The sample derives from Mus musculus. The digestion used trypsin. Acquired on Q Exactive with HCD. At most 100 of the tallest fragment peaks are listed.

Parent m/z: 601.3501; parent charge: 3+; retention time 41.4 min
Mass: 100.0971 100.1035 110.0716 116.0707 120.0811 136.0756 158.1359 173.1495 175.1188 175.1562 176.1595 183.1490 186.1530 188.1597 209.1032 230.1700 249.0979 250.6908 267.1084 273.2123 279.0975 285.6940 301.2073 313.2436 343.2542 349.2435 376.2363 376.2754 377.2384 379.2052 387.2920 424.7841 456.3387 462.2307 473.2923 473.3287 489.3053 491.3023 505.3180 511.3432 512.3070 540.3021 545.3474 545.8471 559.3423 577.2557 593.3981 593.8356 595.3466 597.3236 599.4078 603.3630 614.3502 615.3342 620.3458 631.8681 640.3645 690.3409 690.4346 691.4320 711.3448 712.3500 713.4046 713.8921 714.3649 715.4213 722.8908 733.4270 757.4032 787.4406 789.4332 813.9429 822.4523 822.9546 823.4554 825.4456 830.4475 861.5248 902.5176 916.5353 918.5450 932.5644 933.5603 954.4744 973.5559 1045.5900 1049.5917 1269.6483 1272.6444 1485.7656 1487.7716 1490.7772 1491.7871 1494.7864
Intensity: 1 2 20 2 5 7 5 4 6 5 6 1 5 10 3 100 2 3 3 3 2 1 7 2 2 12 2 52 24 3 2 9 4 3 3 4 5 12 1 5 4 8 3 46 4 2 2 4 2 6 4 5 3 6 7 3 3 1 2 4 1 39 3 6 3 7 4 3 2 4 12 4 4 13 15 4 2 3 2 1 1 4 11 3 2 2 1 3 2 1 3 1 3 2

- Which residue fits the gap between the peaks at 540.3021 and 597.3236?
  Between the peaks lies a gap of 57.0215, matching glycine (G), for which the residue mass is 57.0215.

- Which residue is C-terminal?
  Lysine [K].

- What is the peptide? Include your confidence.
  (tmt)-FYGDLEK(tmt)DK(tmt)
Conf.: almost certain, 99%
Competing matches: -

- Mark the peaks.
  {"120.0811": "imm. F", "136.0756": "imm. Y", "230.1700": "intact tag", "349.2435": "a1", "376.2754": "y1", "377.2384": "b1", "424.7841": "y3++", "473.2923": "y2-H2O", "489.3053": "y4++", "491.3023": "y2", "512.3070": "a2", "540.3021": "b2", "545.8471": "y5++", "595.3466": "precursor-H2O+++", "597.3236": "b3", "603.3630": "y6++", "631.8681": "y7++", "712.3500": "b4", "713.4046": "y8++", "715.4213": "DLEK(tmt) internal", "954.4744": "b6"}

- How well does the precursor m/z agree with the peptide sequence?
  The calculated m/z equals 601.3483; accordingly, the error equals +3.0 ppm.